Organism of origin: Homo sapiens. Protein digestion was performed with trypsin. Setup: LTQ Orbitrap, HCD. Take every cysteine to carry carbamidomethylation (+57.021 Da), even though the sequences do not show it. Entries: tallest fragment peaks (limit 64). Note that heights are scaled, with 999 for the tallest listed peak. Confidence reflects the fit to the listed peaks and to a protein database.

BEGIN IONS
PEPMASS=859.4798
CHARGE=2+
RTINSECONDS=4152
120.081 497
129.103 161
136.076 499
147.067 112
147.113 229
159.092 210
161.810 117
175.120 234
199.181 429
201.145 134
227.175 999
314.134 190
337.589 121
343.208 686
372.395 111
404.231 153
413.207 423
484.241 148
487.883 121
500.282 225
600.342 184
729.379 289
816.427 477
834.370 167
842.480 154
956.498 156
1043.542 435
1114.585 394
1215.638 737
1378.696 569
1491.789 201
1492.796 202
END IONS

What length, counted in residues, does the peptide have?
16 residues.

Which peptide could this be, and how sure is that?
* LLIYTASNLESGIPAR | 99%

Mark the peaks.
* 175.120 = y1
* 343.208 = y3
* 600.342 = y6
* 729.379 = y7
* 842.480 = y8
* 956.498 = y9
* 1043.542 = y10
* 1114.585 = y11
* 1215.638 = y12
* 1378.696 = y13
* 1491.789 = y14
* 227.175 = b2
* 199.181 = a2
* 136.076 = Y immonium
* 1492.796 = y14 13C

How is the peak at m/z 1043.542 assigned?
The m/z 1043.542 peak is y10, meaning the last 10 residues (SNLESGIPAR), charge 1+.